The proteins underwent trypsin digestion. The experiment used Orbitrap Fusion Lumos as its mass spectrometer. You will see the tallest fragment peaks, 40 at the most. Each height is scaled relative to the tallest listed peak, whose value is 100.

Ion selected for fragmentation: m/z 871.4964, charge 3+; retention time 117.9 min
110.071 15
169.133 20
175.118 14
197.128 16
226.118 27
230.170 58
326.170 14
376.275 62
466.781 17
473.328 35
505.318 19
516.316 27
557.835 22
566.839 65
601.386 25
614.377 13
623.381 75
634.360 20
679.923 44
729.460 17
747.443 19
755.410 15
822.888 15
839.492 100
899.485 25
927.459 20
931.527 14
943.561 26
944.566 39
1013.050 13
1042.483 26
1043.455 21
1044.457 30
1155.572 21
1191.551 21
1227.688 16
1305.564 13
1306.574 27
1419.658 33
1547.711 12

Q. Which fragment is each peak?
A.
230.170 → intact tag
376.275 → y1
466.781 → b5²⁺
505.318 → y2
516.316 → b6²⁺
557.835 → b7-H2O²⁺
566.839 → b7²⁺
614.377 → b8-H2O²⁺
623.381 → b8²⁺
679.923 → b9²⁺
729.460 → b10²⁺
755.410 → y4
927.459 → y6
1042.483 → y7
1155.572 → y8

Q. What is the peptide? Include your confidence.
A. [+229.1629]-K[+229.1629]SGNSVTLLVLDGDSYEK[+229.1629]
Posterior probability: 99%
Other candidates: -